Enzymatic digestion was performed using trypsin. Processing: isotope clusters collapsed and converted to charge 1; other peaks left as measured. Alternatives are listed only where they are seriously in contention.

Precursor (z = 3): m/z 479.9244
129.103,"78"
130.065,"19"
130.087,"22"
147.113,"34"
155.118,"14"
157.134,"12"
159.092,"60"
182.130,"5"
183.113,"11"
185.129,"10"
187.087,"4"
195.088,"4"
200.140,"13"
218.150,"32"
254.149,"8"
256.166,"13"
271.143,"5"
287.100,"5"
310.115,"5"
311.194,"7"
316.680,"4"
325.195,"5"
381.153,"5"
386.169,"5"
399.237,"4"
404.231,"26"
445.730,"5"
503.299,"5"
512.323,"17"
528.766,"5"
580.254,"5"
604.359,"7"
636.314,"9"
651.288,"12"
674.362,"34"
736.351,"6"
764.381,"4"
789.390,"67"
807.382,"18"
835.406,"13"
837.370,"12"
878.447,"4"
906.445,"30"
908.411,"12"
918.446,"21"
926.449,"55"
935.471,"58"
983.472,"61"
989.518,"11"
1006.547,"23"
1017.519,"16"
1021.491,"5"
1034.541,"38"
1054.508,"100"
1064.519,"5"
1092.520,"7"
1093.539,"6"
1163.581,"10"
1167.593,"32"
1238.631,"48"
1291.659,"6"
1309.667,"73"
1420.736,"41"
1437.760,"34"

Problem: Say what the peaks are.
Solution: y1 +K (147.113), y2 +A (218.150), y3 +W (404.231), y4 +V (503.299), y6 +GN (674.362), y7 +D (789.390), y8 +H (926.449), y9 +G (983.472), y10 +A (1054.508), y11 +I (1167.593), y12 +A (1238.631), y13 +A (1309.667), b2 +KA (200.140), b6 (512.323), b7 2+ +H (325.195), b10 +DGN (935.471), b11 +V (1034.541), b13 +WA (1291.659), y1-H2O (129.103), y1-NH3 (130.087), b2-H2O (182.130), b2-NH3 (183.113), b3-NH3 (254.149), b7-NH3 2+ (316.680), b10-NH3 (918.446), b11-NH3 (1017.519), a11 (1006.547), prec (1437.760), int AI-CO (157.134), int AI (185.129), int GH (195.088), int AAI (256.166), int GNV (271.143), int DGN (287.100), int GHD (310.115), int AGHD (381.153), int DGNV (386.169), imm. W (159.092)

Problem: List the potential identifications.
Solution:
* KAAIAGHDGNVWAK (0.99)

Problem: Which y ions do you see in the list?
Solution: y1, y2, y3, y4, y6, y7, y8, y9, y10, y11, y12 and y13.

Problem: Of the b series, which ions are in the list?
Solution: b2, b6, b7, b10, b11 and b13.